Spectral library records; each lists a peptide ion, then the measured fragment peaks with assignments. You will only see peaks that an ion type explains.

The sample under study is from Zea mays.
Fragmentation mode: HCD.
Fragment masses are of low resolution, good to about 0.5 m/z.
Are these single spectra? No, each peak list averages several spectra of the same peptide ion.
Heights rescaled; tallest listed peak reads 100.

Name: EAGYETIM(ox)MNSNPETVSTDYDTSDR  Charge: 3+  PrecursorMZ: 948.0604
201.1	12% = b2
403.1	26% = b4-H2O
421.1	15% = b4
478.2	35% = y4
593.2	15% = y5
633.2	13% = b6-H2O
651.2	9% = b6
743.4	15% = y13(2+)
756.3	36% = y6
757.2	14% = y6 13C
871.2	31% = y7
893.3	12% = b8-H2O
911.3	10% = b8
972.3	36% = y8
973.3	16% = y8 13C
1042.3	13% = b9
1059.4	100% = y9
1060.3	38% = y9 13C
1158.4	29% = y10
1159.4	17% = y10 13C
1259.5	34% = y11
1260.5	18% = y11 13C
1485.6	14% = y13
1486.6	11% = y13 13C
Match probability: 90%
Not ruled out: EAGYETIMM(ox)NSNPETVSTDYDTSDR (confidence 10%)